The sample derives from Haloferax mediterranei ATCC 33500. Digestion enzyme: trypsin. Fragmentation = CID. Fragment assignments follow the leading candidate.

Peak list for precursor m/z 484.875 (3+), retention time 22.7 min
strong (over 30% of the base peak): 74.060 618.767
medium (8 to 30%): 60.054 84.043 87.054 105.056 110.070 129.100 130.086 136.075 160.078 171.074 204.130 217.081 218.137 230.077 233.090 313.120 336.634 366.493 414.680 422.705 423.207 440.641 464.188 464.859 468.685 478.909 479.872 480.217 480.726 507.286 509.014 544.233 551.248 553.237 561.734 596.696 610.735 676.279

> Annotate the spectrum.
y1^2 = 74.060, y5 = 551.248, y8^2 = 422.705, y9^2 = 480.217, y11^2 = 618.767, y12^2 = 676.279, b2 = 217.081, y1-H2O = 129.100, y1-NH3 = 130.086, y10-NH3^2 = 553.237, int. DN = 230.077, imm(N) = 87.054, imm(H) = 110.070, imm(Y) = 136.075, y8^2 13C = 423.207

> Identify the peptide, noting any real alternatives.
TDNYDGVHDMTGK
Probability: 0.99

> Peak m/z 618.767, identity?
Ion: y11^2. m/z: 618.767. Corresponds to the last 11 residues (NYDGVHDMTGK), charge 2+.

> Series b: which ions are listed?
b2.